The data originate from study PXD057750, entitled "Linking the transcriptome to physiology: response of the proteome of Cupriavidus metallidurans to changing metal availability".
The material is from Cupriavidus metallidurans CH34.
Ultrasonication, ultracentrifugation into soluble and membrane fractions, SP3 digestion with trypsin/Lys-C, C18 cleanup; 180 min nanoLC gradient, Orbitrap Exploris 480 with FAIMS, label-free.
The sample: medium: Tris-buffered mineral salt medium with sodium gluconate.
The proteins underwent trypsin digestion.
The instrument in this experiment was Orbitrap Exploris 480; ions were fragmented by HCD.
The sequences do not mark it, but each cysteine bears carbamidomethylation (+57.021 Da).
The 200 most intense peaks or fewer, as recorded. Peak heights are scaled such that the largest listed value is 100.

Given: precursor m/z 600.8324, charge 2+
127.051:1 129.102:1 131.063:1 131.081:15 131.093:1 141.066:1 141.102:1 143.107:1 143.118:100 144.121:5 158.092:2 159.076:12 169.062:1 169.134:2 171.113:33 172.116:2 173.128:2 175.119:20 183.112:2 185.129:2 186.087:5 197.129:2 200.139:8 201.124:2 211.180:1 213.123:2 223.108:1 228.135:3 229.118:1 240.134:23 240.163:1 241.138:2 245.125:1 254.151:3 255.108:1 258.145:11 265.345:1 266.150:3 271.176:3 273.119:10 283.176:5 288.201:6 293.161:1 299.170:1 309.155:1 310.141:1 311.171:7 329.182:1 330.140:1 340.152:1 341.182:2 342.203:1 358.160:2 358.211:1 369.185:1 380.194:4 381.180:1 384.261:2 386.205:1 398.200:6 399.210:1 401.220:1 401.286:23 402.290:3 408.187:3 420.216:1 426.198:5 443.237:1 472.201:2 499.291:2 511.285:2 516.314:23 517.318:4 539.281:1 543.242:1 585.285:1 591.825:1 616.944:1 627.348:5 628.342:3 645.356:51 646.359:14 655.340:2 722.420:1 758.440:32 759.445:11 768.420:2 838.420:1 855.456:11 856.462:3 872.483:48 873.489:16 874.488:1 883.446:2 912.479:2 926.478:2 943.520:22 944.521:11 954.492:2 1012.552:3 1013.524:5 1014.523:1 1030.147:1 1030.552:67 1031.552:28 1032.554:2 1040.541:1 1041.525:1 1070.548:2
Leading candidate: GISANIEDLLR [very strong]
Molecular formula: C51H89N15O18; Calculated mass: 1199.6510 Da; Precursor mass error: -0.6 ppm; Bonds covered: 9 of 10; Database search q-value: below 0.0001; Source protein: Cytidylate kinase (cmk, Q1LQG9); Residues whose order the peaks leave open: G1-I2
Ion assignments:
ion	m/z
y1+	175.12
y2+	288.20
y3+	401.29
y4+	516.31
y5+	645.36
y6+	758.44
y7+	872.48
y8+	943.52
y9+	1030.55
b2+	171.11
b3+	258.15
b4+	329.18
y1-NH3+	158.09
y2-NH3+	271.18
y3-NH3+	384.26
y4-NH3+	499.29
y5-H2O+	627.35
y7-NH3+	855.46
y9-NH3+	1013.52
b3-H2O+	240.13
b4-H2O+	311.17
b5-NH3+	426.20
b6-NH3+	539.28
a2+	143.12
prec-H2O++	591.83
int(SA-CO)	131.08
int(SA-H2O)	141.07
int(SA)	159.08
int(IS-CO)	173.13
int(IS-H2O)	183.11
int(AN)	186.09
int(NI-CO)	200.14
int(IS)	201.12
int(NI)	228.14
int(DL)	229.12
int(SAN-H2O)	255.11
int(SAN)	273.12
int(ANI)	299.17
int(IED-H2O)	340.15
int(DLL)	342.20
int(IED)	358.16
int(ISAN)	386.21
int(NIED)	472.20
a2+ iso1	144.12
b2+ iso1	172.12
b3-H2O+ iso1	241.14
y3+ iso1	402.29
y4+ iso1	517.32
y5+ iso1	646.36
y6+ iso1	759.45
y7-NH3+ iso1	856.46
y7+ iso1	873.49
y7+ iso2	874.49
y8+ iso1	944.52
y9-NH3+ iso1	1014.52
y9+ iso1	1031.55
y9+ iso2	1032.55